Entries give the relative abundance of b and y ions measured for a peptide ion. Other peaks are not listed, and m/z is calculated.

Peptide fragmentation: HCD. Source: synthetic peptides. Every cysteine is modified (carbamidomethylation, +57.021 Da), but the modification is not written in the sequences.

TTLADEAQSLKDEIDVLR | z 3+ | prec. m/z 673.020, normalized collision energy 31
175.119 = 3 y1
203.103 = 32 b2
288.203 = 2 y2
316.187 = 4 b3
387.224 = 3 b4
387.271 = 10 y3
494.277 = 3 y8++
502.298 = 5 y4
615.382 = 3 y5
658.364 = 5 y11++
693.883 = 15 y12++
758.404 = 19 y13++
815.918 = 51 y14++
851.436 = 100 y15++
859.452 = 13 y7
907.978 = 99 y16++
958.502 = 7 y17++
987.547 = 10 y8
1100.631 = 5 y9
1187.663 = 6 y10

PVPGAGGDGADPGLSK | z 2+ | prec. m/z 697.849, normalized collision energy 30
147.113 = 3 y1
197.128 = 10 b2
234.145 = 8 y2
347.229 = 1 y3
404.250 = 1 y4
422.240 = 1 b5
479.261 = 1 b6
487.233 = 1 y11++
501.303 = 57 y5
522.751 = 1 y12++
551.262 = 1 y13++
599.789 = 100 y14++
616.330 = 2 y6
649.323 = 2 y15++
651.310 = 1 b8
687.367 = 1 y7
744.389 = 6 y8
859.416 = 2 y9
894.395 = 3 b11
916.437 = 3 y10
973.458 = 5 y11
1044.496 = 2 y12
1101.517 = 4 y13
1198.570 = 11 y14

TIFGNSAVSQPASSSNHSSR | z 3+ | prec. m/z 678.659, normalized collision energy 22
175.119 = 1 y1
215.139 = 38 b2
362.207 = 8 b3
419.229 = 3 b4
431.194 = 1 y8++
486.242 = 1 y4
515.239 = 16 y10++
533.272 = 3 b5
579.268 = 4 y11++
620.304 = 3 b6
622.784 = 19 y12++
672.319 = 30 y13++
691.341 = 1 b7
707.837 = 20 y14++
751.353 = 20 y15++
774.349 = 4 y7
808.375 = 12 y16++
836.885 = 36 y17++
861.381 = 4 y8
910.420 = 100 y18++
932.418 = 1 y9
1029.471 = 12 y10
1244.561 = 3 y12

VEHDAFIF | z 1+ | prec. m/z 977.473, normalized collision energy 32
229.118 = 2 b2
279.170 = 2 y2
366.177 = 35 b3
481.204 = 62 b4
552.241 = 97 b5
699.310 = 100 b6
749.362 = 11 y6
812.394 = 24 b7

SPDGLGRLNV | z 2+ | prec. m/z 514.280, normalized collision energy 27
118.086 = 3 y1
185.092 = 26 b2
232.129 = 7 y2
300.119 = 25 b3
336.214 = 1 y6++
342.177 = 1 b7++
345.213 = 2 y3
357.140 = 14 b4
364.724 = 1 y7++
398.719 = 2 b8++
422.238 = 2 y8++
455.741 = 25 b9++
470.225 = 16 b5
470.764 = 100 y9++
501.314 = 4 y4
527.246 = 1 b6
558.336 = 65 y5
671.420 = 15 y6
683.347 = 4 b7
728.441 = 46 y7
796.431 = 7 b8
843.468 = 58 y8
910.474 = 4 b9
940.521 = 2 y9

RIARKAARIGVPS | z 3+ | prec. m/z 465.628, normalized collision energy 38
106.050 = 6 y1
203.103 = 100 y2
249.169 = 13 b4++
270.192 = 2 b2
313.216 = 6 b5++
341.230 = 4 b3
348.735 = 1 b6++
497.331 = 3 b4
547.357 = 5 b10++
563.346 = 7 y11++
596.891 = 5 b11++
619.888 = 9 y12++
699.415 = 3 y7
770.452 = 8 y8
898.547 = 10 y9

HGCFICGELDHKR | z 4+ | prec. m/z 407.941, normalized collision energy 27
175.119 = 13 y1
178.063 = 1 b3++
195.088 = 8 b2
220.640 = 8 y3++
251.597 = 1 b4++
278.154 = 1 y4++
303.214 = 7 y2
308.139 = 1 b5++
334.696 = 6 y5++
338.831 = 6 y8+++
355.118 = 31 b3
376.526 = 1 y9+++
399.217 = 5 y6++
427.728 = 33 y7++
440.273 = 21 y3
502.187 = 76 b4
507.743 = 100 y8++
555.300 = 17 y4
564.285 = 4 y9++
615.271 = 15 b5
668.384 = 15 y5
797.426 = 5 y6
854.448 = 7 y7

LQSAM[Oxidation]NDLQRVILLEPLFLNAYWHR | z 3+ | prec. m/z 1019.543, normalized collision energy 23
175.119 = 13 y1
242.150 = 14 b2
312.178 = 12 y2
329.182 = 6 b3
498.257 = 8 y3
553.780 = 6 y8++
587.288 = 6 b10++
636.822 = 31 b11++
658.849 = 62 y10++
661.320 = 9 y4
693.364 = 37 b12++
723.370 = 13 y11++
732.358 = 5 y5
749.906 = 41 b13++
806.448 = 36 b14++
836.454 = 7 y13++
846.401 = 25 y6
870.969 = 42 b15++
959.485 = 20 y7
1106.553 = 23 y8
1219.637 = 8 y9
1316.690 = 100 y10
1385.721 = 14 b12
1408.239 = 9 y23++
1445.732 = 22 y11
1558.817 = 8 y12
1611.889 = 7 b14
1671.901 = 9 y13
1740.931 = 15 b15

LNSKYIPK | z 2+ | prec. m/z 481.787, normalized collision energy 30
147.113 = 52 y1
228.134 = 29 b2
244.166 = 100 y2
315.166 = 7 b3
357.250 = 12 y3
368.224 = 9 y6++
425.245 = 56 y7++
520.313 = 12 y4
606.325 = 39 b5
648.408 = 8 y5
719.409 = 39 b6
735.440 = 41 y6
849.483 = 22 y7

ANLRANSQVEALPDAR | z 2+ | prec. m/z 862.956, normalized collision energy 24
175.119 = 8 y1
246.156 = 100 y2
455.272 = 5 b4
458.236 = 7 y4
642.357 = 10 y6
855.443 = 8 b8
1083.554 = 8 b10
1085.559 = 5 y10
1267.675 = 12 b12
1270.639 = 6 y12
1479.755 = 93 b14

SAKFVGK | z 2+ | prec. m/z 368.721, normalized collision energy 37
147.113 = 30 y1
159.076 = 18 b2
204.134 = 100 y2
287.171 = 7 b3
289.687 = 4 y5++
303.203 = 47 y3
325.205 = 4 y6++
434.240 = 25 b4
450.271 = 49 y4
533.308 = 3 b5
578.366 = 15 y5
590.330 = 1 b6
649.403 = 4 y6

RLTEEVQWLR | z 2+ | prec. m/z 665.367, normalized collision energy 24
175.119 = 100 y1
288.203 = 10 y2
474.282 = 11 y3
500.283 = 41 b4
521.769 = 10 b8++
578.311 = 18 b9++
629.325 = 53 b5
701.409 = 55 y5
728.394 = 16 b6
830.452 = 34 y6
856.452 = 52 b7
1042.532 = 31 b8
1060.542 = 18 y8
1155.616 = 61 b9
1173.626 = 30 y9

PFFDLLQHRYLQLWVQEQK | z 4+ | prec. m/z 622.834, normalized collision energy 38
147.113 = 56 y1
245.128 = 62 b2
275.171 = 32 y2
392.197 = 13 b3
404.214 = 24 y3
409.214 = 7 y6++
507.224 = 47 b4
520.277 = 22 b12+++
532.273 = 56 y4
577.809 = 26 b9++
620.308 = 27 b5
631.341 = 100 y5
659.341 = 41 b10++
715.883 = 53 b11++
733.392 = 20 b6
779.912 = 97 b12++
814.439 = 20 y12++
817.420 = 49 y6
836.454 = 34 b13++
878.468 = 13 y13++
930.504 = 19 y7

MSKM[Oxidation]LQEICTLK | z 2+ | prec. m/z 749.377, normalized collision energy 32
147.113 = 100 y1
219.080 = 13 b2
260.197 = 26 y2
347.175 = 36 b3
361.245 = 27 y3
494.210 = 19 b4
521.275 = 62 y4
607.294 = 10 b5
634.359 = 40 y5
640.341 = 40 y10++
683.857 = 35 y11++
763.402 = 57 y6
864.395 = 11 b7
891.460 = 57 y7
977.479 = 13 b8
1004.544 = 86 y8
1151.580 = 42 y9